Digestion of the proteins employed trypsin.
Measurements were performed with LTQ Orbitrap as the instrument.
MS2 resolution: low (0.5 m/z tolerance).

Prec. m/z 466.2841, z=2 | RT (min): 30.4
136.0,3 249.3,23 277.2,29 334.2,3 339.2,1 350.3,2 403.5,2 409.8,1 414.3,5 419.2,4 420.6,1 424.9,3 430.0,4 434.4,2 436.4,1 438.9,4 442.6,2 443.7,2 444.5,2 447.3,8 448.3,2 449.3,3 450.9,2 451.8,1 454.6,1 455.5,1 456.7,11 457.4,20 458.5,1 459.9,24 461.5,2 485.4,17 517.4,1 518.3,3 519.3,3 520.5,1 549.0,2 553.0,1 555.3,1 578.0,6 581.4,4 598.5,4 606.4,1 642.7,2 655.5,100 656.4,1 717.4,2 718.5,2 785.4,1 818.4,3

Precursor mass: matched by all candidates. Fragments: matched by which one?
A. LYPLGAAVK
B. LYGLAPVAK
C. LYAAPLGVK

Option B.

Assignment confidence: firm
Peak identities:
  136.0 imm Y
  249.3 a2
  277.2 b2
  334.2 b3
  414.3 y4
  447.3 b4
  448.3 b4 13C
  457.4 p-H2O^2+
  485.4 y5
  518.3 b5
  581.4 y6-NH3
  598.5 y6
  655.5 y7
  656.4 y7 13C